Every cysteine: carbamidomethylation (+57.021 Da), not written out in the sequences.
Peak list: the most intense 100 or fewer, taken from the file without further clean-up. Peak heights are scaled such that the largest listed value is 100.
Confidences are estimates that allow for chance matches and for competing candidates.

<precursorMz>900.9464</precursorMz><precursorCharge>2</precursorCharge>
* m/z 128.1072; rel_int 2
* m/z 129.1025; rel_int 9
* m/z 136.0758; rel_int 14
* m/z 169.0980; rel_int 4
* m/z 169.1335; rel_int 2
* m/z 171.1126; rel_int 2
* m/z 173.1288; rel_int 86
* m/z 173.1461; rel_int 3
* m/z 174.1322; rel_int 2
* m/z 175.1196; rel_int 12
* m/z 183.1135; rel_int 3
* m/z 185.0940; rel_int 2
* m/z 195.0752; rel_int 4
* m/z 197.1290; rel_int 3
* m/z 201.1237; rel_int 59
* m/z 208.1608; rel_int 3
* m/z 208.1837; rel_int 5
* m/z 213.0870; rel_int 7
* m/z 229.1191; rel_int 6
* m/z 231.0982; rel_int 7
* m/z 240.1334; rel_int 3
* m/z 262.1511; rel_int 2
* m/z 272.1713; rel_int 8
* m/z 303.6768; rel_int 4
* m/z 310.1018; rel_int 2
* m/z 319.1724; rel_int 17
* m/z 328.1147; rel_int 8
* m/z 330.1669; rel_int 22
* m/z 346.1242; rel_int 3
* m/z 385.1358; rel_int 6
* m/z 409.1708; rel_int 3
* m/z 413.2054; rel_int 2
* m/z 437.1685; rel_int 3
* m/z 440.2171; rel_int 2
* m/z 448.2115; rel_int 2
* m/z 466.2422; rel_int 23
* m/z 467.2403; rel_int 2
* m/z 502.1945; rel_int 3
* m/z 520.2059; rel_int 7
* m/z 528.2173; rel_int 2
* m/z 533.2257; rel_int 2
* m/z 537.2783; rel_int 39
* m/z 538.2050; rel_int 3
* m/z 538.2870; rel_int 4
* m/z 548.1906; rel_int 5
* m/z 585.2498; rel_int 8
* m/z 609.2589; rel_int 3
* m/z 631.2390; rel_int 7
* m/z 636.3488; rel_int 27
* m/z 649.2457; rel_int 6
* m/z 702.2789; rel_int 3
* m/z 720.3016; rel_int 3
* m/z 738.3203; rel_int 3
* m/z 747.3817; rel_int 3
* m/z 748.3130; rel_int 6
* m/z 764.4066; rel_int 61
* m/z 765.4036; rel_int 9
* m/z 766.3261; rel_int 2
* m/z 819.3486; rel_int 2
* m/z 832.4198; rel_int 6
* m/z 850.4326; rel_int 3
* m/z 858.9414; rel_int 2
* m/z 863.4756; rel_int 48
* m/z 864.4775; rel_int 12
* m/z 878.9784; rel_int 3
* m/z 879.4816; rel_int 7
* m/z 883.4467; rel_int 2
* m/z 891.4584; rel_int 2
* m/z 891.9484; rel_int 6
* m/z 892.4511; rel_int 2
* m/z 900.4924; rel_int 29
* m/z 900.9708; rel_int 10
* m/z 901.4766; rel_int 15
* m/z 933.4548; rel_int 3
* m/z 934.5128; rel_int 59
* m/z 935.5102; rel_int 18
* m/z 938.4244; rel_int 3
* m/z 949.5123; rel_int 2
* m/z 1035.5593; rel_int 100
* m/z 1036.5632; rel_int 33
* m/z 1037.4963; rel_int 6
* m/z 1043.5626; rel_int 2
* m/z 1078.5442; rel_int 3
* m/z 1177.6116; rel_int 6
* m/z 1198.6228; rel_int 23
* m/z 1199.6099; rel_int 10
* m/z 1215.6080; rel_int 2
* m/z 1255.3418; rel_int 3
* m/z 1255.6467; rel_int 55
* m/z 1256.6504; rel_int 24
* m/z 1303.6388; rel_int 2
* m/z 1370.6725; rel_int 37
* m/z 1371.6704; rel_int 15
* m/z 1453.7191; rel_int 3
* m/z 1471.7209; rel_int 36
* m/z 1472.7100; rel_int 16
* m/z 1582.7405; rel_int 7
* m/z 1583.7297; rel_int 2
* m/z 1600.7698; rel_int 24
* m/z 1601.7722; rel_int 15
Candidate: TVETDGYTAVQVAFGSR
Assignment confidence: near certain
Lower-ranked matches: none close
Formula: C78H121N21O28; Calculated monoisotopic mass: 1799.8690 Da; Mass error: +5.1 ppm; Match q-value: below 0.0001; Neutral mass: 1799.878 Da
Explained peaks:
136.08  imm. Y
171.11  int AV
173.13  a2
174.13  a2 isotope
175.12  y1
183.11  b2-H2O
201.12  b2
213.09  int ET-H2O
229.12  int VE
231.10  int ET
262.15  y2
319.17  y3
328.11  int ETD-H2O
330.17  b3
346.12  int ETD
413.21  b4-H2O
437.17  int TDGY
466.24  y4
537.28  y5
585.25  b6-H2O
636.35  y6
747.38  y7-NH3
748.31  b7-H2O
764.41  y7
765.40  y7 isotope
766.33  b7
863.48  y8
864.48  y8 isotope
934.51  y9
935.51  y9 isotope
1035.56  y10
1036.56  y10 isotope
1198.62  y11
1255.65  y12
1256.65  y12 isotope
1370.67  y13
1371.67  y13 isotope
1453.72  y14-H2O
1471.72  y14
1582.74  y15-H2O
1600.77  y15
1601.77  y15 isotope

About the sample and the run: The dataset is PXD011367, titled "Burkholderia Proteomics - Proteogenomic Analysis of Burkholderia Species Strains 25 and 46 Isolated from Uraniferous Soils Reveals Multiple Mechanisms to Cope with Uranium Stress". Derived from Burkholderia sp. H5.7(2011). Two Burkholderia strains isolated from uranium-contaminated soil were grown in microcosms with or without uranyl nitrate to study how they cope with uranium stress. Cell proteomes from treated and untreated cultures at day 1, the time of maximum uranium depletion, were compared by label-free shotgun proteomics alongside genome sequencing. Cleavage enzyme: trypsin. The instrument in this experiment was Q Exactive.